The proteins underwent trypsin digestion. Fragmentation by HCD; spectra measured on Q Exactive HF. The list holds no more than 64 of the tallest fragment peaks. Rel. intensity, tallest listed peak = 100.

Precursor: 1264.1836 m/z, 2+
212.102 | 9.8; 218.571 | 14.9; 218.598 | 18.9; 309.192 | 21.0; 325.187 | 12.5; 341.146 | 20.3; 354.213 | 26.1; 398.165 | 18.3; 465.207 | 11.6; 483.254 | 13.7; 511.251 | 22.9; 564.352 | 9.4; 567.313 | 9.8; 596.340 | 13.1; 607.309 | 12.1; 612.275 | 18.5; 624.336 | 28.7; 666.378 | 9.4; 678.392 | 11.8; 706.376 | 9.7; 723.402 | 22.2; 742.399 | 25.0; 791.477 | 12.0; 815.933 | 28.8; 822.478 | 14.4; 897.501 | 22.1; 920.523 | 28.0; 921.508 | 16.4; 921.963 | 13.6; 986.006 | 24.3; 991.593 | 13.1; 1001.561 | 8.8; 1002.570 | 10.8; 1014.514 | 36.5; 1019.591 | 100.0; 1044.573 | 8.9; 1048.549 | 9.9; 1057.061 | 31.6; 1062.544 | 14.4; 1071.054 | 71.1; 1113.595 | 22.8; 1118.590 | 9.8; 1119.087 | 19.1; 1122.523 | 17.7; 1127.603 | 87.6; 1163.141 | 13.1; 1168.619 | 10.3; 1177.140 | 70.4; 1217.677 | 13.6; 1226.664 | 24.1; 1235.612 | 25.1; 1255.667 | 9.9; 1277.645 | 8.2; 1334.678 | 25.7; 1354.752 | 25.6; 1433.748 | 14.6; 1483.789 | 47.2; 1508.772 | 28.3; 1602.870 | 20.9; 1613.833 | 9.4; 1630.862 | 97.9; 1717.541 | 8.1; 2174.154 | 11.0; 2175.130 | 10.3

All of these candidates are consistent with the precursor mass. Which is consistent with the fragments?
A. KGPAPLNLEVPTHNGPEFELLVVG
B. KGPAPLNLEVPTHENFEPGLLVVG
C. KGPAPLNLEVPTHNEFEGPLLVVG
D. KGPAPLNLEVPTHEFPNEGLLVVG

Which one? D, KGPAPLNLEVPTHEFPNEGLLVVG.

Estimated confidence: secure
Ion assignments: 897.501 is y9, 1044.573 is y10, 1508.772 is y14, 2174.154 is y20, 354.213 is b4, 564.352 is b6, 678.392 is b7, 791.477 is b8, 920.523 is b9, 1019.591 is b10, 1217.677 is b12, 1354.752 is b13, 1483.789 is b14, 742.399 is b14^2+, 1630.862 is b15, 815.933 is b15^2+, 986.006 is b18^2+, 1014.514 is b19^2+, 1071.054 is b20^2+, 1127.603 is b21^2+, 1177.140 is b22^2+, 1226.664 is b23^2+, 1002.570 is b10-17, 1613.833 is b15-17, 1062.544 is b20-17^2+, 1118.590 is b21-18^2+, 1119.087 is b21-17^2+, 1168.619 is b22-17^2+, 991.593 is a10, 1602.870 is a15, 1255.667 is p-17^2+, 212.102 is internal PN, 325.187 is internal PLN, 341.146 is internal PNE, 398.165 is internal PNEG, 465.207 is internal PTHE, 511.251 is internal PNEGL, 567.313 is internal PLNLE, 612.275 is internal PTHEF, 624.336 is internal PNEGLL, 666.378 is internal PLNLEV